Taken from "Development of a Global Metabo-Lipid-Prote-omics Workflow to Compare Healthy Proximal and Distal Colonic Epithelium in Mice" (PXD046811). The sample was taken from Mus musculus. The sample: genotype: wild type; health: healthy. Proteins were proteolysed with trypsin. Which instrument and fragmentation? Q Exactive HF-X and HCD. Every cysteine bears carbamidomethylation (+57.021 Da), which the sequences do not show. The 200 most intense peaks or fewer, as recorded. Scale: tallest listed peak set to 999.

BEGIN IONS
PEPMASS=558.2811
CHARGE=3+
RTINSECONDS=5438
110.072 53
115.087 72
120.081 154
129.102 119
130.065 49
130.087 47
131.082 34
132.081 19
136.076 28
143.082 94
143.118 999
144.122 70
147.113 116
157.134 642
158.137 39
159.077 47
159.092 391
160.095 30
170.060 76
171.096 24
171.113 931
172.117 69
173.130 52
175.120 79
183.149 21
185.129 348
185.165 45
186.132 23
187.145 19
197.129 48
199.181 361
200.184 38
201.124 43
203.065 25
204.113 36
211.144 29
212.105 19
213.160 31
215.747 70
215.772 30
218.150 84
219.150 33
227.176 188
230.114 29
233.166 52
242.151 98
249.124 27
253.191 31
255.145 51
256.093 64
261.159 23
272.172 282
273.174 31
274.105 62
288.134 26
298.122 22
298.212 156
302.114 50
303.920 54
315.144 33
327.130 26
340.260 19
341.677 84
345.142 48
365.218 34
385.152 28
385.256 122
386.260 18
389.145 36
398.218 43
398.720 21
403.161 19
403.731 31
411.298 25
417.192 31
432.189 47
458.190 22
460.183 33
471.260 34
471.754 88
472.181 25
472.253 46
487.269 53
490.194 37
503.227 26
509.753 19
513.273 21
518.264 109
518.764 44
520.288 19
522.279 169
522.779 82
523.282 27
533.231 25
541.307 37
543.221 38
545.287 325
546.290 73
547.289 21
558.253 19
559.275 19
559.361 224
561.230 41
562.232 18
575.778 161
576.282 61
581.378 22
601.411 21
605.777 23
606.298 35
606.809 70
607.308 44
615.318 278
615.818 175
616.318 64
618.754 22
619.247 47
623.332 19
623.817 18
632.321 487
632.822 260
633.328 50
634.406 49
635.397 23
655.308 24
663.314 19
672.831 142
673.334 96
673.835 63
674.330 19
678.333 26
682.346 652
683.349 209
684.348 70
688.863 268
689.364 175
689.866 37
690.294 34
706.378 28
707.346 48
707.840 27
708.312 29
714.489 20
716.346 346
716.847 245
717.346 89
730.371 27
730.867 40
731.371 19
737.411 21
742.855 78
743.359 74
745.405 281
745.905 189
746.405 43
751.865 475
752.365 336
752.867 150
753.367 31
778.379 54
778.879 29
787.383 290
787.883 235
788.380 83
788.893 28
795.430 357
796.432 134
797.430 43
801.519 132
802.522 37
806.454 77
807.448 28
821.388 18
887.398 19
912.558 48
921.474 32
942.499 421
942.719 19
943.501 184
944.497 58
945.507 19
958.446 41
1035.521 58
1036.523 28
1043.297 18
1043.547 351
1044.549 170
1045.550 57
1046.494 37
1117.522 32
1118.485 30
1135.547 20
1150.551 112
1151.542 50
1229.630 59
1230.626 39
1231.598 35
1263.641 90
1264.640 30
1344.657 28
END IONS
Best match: VAASDWTFLHCLPR - high
Modifications: only the fixed ones; Chemical formula: C76H113N21O20S; Theoretical neutral mass: 1671.8191 Da; Intensity explained: 61%; Bonds covered: 13 of 13; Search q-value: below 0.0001; Source protein: Ornithine transcarbamylase, mitochondrial (Otc, P11725); Residues: 293-306; Measured neutral mass: 1671.821 Da; Order not shown by the fragments: none
Assigned peaks: 110.072 (immonium H) | 115.087 (AA-CO internal) | 120.081 (immonium F) | 131.082 (AS-CO internal) | 143.082 (AA internal) | 143.118 (a(2)) | 144.122 (a(2) M+1) | 159.077 (AS internal) | 159.092 (immonium W) | 160.095 (immonium W M+1) | 171.113 (b(2)) | 172.117 (b(2) M+1) | 175.120 (y(1)) | 183.149 (LP-CO internal) | 203.065 (SD internal) | 211.144 (LP internal) | 212.105 (AAS-H2O internal) | 230.114 (AAS internal) | 233.166 (FL-CO internal) | 242.151 (b(3)) | 249.124 (TF internal) | 255.145 (y(2)-NH3) | 256.093 (ASD-H2O internal) | 261.159 (FL internal) | 272.172 (y(2)) | 273.174 (y(2) M+1) | 274.105 (ASD internal) | 288.134 (WT internal) | 302.114 (DW internal) | 341.677 (y(5)++) | 345.142 (AASD internal) | 385.152 (DWT-H2O internal) | 385.256 (y(3)) | 386.260 (y(3) M+1) | 389.145 (SDW internal) | 398.218 (y(6)++) | 398.720 (y(6)++ M+1) | 403.161 (DWT internal) | 460.183 (ASDW internal) | 471.754 (y(7)++) | 472.253 (y(7)++ M+1) | 490.194 (SDWT internal) | 513.273 (y(8)-H2O++) | 522.279 (y(8)++) | 522.779 (y(8)++ M+1) | 523.282 (y(8)++ M+2) | 545.287 (y(4)) | 546.290 (y(4) M+1) | 547.289 (y(4) M+2) | 558.253 (FLHC internal) | 606.809 (y(9)-NH3++) | 607.308 (y(9)-NH3++ M+1) | 615.318 (y(9)++) | 615.818 (y(9)++ M+1) | 616.318 (y(9)++ M+2) | 672.831 (y(10)++) | 673.334 (y(10)++ M+1) | 673.835 (y(10)++ M+2) | 682.346 (y(5)) | 683.349 (y(5) M+1) | 684.348 (y(5) M+2) | 707.346 (y(11)-H2O++) | 716.346 (y(11)++) | 716.847 (y(11)++ M+1) | 717.346 (y(11)++ M+2) | 742.855 (y(12)-H2O++) | 743.359 (y(12)-H2O++ M+1) | 751.865 (y(12)++) | 752.365 (y(12)++ M+1) | 752.867 (y(12)++ M+2) | 753.367 (y(12)++ M+3) | 778.379 (y(13)-H2O++) | 778.879 (y(13)-H2O++ M+1) | 787.383 (y(13)++) | 787.883 (y(13)++ M+1) | 788.380 (y(13)++ M+2) | 795.430 (y(6)) | 796.432 (y(6) M+1) | 797.430 (y(6) M+2) | 942.499 (y(7)) | 943.501 (y(7) M+1) | 944.497 (y(7) M+2) | 945.507 (y(7) M+3) | 1043.547 (y(8)) | 1044.549 (y(8) M+1) | 1045.550 (y(8) M+2) | 1229.630 (y(9)) | 1230.626 (y(9) M+1) | 1344.657 (y(10))
Probably co-isolated: AILILDNDGDRLFAK (3+), giving 147.113 (y(1)) | 185.129 (b(2)) | 218.150 (y(2)) | 298.212 (b(3)) | 365.218 (y(3)) | 411.298 (b(4)) | 634.406 (y(5)) | 806.454 (y(7)) | 921.474 (y(8)) | 1035.521 (y(9)) | 1150.551 (y(10)) | 1263.641 (y(11))